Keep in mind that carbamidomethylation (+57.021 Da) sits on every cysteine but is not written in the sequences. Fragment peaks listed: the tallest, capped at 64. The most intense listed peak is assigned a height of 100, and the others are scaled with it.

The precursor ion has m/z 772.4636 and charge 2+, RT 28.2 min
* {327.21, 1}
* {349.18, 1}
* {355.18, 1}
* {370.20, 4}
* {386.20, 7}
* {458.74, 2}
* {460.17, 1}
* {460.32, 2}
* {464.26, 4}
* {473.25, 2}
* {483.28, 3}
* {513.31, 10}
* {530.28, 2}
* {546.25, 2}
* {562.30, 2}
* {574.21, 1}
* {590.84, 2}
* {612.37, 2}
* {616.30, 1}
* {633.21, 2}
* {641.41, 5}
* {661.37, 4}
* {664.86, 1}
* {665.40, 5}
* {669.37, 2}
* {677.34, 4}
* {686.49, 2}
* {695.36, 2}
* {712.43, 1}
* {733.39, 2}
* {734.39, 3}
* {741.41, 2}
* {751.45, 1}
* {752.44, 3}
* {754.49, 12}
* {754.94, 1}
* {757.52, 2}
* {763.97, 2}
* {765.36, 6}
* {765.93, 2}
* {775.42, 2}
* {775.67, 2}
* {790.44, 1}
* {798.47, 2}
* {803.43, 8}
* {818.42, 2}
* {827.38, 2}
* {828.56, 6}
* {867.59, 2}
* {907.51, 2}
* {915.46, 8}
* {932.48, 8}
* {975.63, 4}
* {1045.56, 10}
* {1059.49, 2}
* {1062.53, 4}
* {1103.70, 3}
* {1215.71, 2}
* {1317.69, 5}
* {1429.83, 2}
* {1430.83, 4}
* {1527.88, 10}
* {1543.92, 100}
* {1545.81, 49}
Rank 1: LTLSDFLIKPIQR (confidence 0.90)
PTMs: none
Calculated monoisotopic mass: 1542.9134 Da
Precursor mass error: -0.5 ppm
Explained intensity: 42%
Bond coverage: 7 of 12
Protein: Kalirin (Kalrn, A2CG49)
Position in protein: 2021-2033
Taxon: Mus musculus
Neutral mass: 1542.913 Da
Residues whose order the peaks leave open: L3-D5, P10-R13
Peaks accounted for:
* {327.21, 1} <none>
* {349.18, 1} <none>
* {355.18, 1} <none>
* {370.20, 4} <none>
* {386.20, 7} <none>
* {458.74, 2} <none>
* {460.17, 1} <none>
* {460.32, 2} <none>
* {464.26, 4} <none>
* {473.25, 2} <none>
* {483.28, 3} <none>
* {513.31, 10} <y4>
* {530.28, 2} <b5>
* {546.25, 2} <none>
* {562.30, 2} <none>
* {574.21, 1} <none>
* {590.84, 2} <none>
* {612.37, 2} <b11-H2O^2>
* {616.30, 1} <none>
* {633.21, 2} <none>
* {641.41, 5} <y5>
* {661.37, 4} <none>
* {664.86, 1} <none>
* {665.40, 5} <y11^2>
* {669.37, 2} <none>
* {677.34, 4} <b6>
* {686.49, 2} <none>
* {695.36, 2} <none>
* {712.43, 1} <none>
* {733.39, 2} <none>
* {734.39, 3} <none>
* {741.41, 2} <none>
* {751.45, 1} <none>
* {752.44, 3} <none>
* {754.49, 12} <y6>
* {754.94, 1} <none>
* {757.52, 2} <none>
* {763.97, 2} <none>
* {765.36, 6} <none>
* {765.93, 2} <none>
* {775.42, 2} <none>
* {775.67, 2} <none>
* {790.44, 1} <b7>
* {798.47, 2} <none>
* {803.43, 8} <none>
* {818.42, 2} <none>
* {827.38, 2} <none>
* {828.56, 6} <none>
* {867.59, 2} <y7>
* {907.51, 2} <none>
* {915.46, 8} <none>
* {932.48, 8} <none>
* {975.63, 4} <none>
* {1045.56, 10} <none>
* {1059.49, 2} <none>
* {1062.53, 4} <none>
* {1103.70, 3} <none>
* {1215.71, 2} <none>
* {1317.69, 5} <none>
* {1429.83, 2} <none>
* {1430.83, 4} <y12>
* {1527.88, 10} <none>
* {1543.92, 100} <parent>
* {1545.81, 49} <none>

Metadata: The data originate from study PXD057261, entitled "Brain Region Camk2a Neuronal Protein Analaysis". Species sampled: Mus musculus. Experimental condition: extract: BONCAT-labelled protein enrichment (DBCO beads). The proteins underwent trypsin digestion. Run on timsTOF Pro.